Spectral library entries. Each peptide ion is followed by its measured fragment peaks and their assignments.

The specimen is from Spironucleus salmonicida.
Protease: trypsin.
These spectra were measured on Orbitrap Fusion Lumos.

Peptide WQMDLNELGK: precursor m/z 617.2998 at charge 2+
    159.0910; 600 (imm W)
    170.0594; 418
    204.1122; 115
    204.1333; 106 (y2)
    298.1173; 306 (b2-NH3)
    315.1434; 113 (b2)
    357.1746; 123 (internal LNE)
    495.0850; 83
    495.1180; 94
    545.2799; 87
    560.2993; 131 (y5)
    603.2376; 81
    609.3290; 97
    673.3840; 280 (y6)
    714.2666; 88
    788.4132; 375 (y7)
    919.4531; 999 (y8)
    970.3097; 109
    970.4891; 97
    1030.4851; 465
    1047.5095; 116 (y9)
    1145.4983; 106
How sure: firm

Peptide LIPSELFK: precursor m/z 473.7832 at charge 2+
    120.0803; 27 (imm F)
    122.0807; 103
    129.1017; 35 (y1-H2O)
    130.0856; 19 (y1-NH3)
    133.0851; 38
    147.1122; 80 (y1)
    167.0808; 28 (internal PS-H2O)
    173.0801; 109
    185.0908; 56 (internal PS)
    199.1796; 612 (a2)
    216.1218; 26
    217.0813; 21 (internal SE)
    217.1059; 26
    227.1741; 94 (b2)
    244.1642; 85
    261.1320; 18
    294.1796; 111 (y2)
    296.1225; 67 (internal PSE-H2O)
    314.1333; 241 (internal PSE)
    328.2021; 22
    330.1632; 32 (internal SEL)
    360.6983; 480 (y6²⁺)
    399.2216; 104
    407.2637; 93 (y3)
    427.2167; 207 (internal IPSE)
    456.2579; 22
    496.4396; 23
    518.2958; 30 (y4-H2O)
    536.3065; 25 (y4)
    546.2893; 92
    571.3215; 32
    574.2834; 72 (internal PSELF)
    603.3802; 21
    623.3358; 300 (y5)
    633.3179; 21
    720.3251; 34
    720.3891; 999 (y6)
    972.8101; 22
    972.9518; 24
    973.0635; 32
How sure: firm